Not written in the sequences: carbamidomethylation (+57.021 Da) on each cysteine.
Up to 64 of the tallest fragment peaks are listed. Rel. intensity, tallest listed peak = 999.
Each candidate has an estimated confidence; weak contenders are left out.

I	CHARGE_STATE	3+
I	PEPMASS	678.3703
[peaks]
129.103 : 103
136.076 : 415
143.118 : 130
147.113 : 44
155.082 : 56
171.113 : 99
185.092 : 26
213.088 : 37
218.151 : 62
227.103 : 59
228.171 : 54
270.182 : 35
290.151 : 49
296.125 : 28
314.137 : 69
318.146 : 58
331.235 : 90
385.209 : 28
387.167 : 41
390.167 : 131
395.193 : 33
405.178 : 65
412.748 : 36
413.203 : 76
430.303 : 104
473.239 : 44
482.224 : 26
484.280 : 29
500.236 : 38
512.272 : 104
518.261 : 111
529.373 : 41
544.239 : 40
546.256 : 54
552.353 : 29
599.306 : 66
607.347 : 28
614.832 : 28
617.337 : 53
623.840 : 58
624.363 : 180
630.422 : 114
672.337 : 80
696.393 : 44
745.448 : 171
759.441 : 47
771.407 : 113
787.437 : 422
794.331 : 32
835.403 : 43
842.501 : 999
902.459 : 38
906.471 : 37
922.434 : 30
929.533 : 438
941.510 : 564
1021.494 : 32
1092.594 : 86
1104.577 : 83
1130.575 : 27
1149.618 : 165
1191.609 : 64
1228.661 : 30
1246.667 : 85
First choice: AVVKPEYPGYSPDTVVLAK, 99%
Molecular formula: C95H149N21O28; Precursor error: +0.5 ppm; Cleavages seen: 14 of 18; Protein: Uncharacterized protein LOC113493835 (LOC113493835, A0A7E5VHI4); Protein positions: 695-713; Taxon: Trichoplusia ni; Observed mass: 2032.089 Da; Residues whose order the peaks leave open: A1-V2, K4-Y7
Marked peaks:
* 147.113 = y1
* 218.151 = y2
* 331.235 = y3
* 430.303 = y4
* 529.373 = y5
* 630.422 = y6
* 745.448 = y7
* 842.501 = y8
* 929.533 = y9
* 1092.594 = y10
* 1149.618 = y11
* 1246.667 = y12
* 623.840 = y12(2+)
* 171.113 = b2
* 270.182 = b3
* 787.437 = b7
* 941.510 = b9
* 1104.577 = b10
* 1191.609 = b11
* 129.103 = y1-H2O
* 412.748 = y8-H2O(2+)
* 1228.661 = y12-H2O
* 614.832 = y12-H2O(2+)
* 607.347 = b6-NH3
* 143.118 = a2
* 759.441 = a7
* 155.082 = internal-PG
* 185.092 = internal-SP
* 213.088 = internal-PD
* 227.103 = internal-PE
* 228.171 = internal-VK
* 296.125 = internal-PDT-H2O
* 314.137 = internal-PDT
* 318.146 = internal-YPG
* 390.167 = internal-PEY
* 405.178 = internal-PGYS
* 413.203 = internal-PDTV
* 512.272 = internal-PDTVV
* 518.261 = internal-KPEY
* 544.239 = internal-PEYPG
* 136.076 = immonium Y

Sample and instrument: Species in the dataset: Spodoptera frugiperda and Trichoplusia ni. Digestion of the proteins employed trypsin. Processing: isotope clusters collapsed and converted to charge 1; other peaks left as measured.